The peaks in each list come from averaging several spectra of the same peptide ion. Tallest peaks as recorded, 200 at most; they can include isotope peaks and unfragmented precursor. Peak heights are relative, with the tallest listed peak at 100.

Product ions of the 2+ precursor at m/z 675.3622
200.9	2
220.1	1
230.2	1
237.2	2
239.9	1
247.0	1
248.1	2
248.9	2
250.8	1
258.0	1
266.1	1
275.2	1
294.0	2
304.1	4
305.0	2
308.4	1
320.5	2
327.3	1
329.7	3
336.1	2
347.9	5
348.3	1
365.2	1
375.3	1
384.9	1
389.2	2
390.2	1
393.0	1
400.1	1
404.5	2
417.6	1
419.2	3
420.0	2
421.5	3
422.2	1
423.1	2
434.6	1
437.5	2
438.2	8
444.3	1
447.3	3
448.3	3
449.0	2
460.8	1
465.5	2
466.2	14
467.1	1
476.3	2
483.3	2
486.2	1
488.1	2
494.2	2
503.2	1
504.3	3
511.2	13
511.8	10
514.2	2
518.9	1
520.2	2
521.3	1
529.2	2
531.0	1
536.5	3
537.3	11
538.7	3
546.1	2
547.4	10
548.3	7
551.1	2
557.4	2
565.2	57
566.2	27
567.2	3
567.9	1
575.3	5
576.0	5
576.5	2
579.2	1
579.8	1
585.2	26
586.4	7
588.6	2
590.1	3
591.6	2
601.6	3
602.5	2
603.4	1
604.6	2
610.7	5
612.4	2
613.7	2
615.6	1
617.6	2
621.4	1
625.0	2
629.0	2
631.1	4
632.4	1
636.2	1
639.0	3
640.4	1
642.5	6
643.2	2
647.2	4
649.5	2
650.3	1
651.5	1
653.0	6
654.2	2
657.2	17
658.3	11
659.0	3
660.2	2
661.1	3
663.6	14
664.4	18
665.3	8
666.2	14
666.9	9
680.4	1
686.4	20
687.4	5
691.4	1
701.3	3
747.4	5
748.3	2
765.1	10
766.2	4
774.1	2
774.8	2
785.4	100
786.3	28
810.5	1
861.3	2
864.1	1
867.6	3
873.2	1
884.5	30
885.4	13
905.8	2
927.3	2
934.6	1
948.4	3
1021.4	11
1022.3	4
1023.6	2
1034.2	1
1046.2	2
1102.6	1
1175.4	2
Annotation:
| m/z | ion |
|---|---|
| 304.1 | y2 |
| 438.2 | a4 |
| 466.2 | b4 |
| 467.1 | b4 13C |
| 511.2 | y9++ |
| 537.3 | a5 |
| 547.4 | b5-H2O |
| 565.2 | b5 |
| 566.2 | b5 13C |
| 575.3 | y10++ |
| 585.2 | y5 |
| 647.2 | b6-NH3 |
| 664.4 | b6 |
| 665.3 | b6 13C |
| 666.2 | precursor-H2O++ |
| 686.4 | y6 |
| 687.4 | y6 13C |
| 747.4 | b7-H2O |
| 765.1 | b7 |
| 766.2 | b7 13C |
| 785.4 | y7 |
| 786.3 | y7 13C |
| 884.5 | y8 |
| 885.4 | y8 13C |
| 1021.4 | y9 |
| 1022.3 | y9 13C |
Best match: AEQHVVTPALER (secure, 99%)
PTMs: none
Formula: C58H96N18O19
Monoisotopic mass: 1348.7099 Da
Matched intensity: 60%
Bond coverage: 7 of 11
Organism: Escherichia coli

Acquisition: Material from Escherichia coli was analysed. The experiment used CID for fragmentation. The fragment scans are low resolution (about ±0.5 m/z).